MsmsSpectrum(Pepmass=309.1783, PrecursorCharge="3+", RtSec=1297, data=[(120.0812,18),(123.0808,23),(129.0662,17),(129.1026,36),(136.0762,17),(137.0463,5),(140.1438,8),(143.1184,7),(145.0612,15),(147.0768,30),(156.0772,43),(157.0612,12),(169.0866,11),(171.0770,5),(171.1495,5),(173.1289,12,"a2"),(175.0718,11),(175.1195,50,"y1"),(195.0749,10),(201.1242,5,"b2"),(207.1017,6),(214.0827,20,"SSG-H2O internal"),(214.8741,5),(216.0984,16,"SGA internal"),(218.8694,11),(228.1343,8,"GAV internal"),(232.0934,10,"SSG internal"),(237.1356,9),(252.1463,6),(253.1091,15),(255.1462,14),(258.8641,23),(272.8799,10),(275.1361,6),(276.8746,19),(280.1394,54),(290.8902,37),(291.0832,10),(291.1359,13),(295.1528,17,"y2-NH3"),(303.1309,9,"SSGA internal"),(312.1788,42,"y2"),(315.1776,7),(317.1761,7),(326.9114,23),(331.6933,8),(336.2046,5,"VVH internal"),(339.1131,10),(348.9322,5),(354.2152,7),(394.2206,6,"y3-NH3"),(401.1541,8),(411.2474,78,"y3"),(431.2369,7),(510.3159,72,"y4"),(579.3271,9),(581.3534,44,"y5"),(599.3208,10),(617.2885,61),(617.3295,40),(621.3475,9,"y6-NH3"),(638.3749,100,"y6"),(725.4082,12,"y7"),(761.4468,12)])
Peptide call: ISSGAVVHR
Assignment confidence: almost certain
Mods: none; Molecular formula: C39H68N14O12; Error: -1.1 ppm; Bonds covered: 7 of 8; Source protein: Krueppel-like factor 16 (KLF16, Q9BXK1); Location: 19-27; Organism: Homo sapiens; Order not fixed by the main ion series: I1-S2

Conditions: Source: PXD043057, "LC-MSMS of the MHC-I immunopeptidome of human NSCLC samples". The sample comes from Homo sapiens. Conditions of this sample: material: lung tumor tissue; clinical group: non-small cell lung carcinoma; extract: MHC class I immunoprecipitation (W6/32), eluted peptides. Take into account that no protease digestion was applied to these peptides. The data come from orbitrap.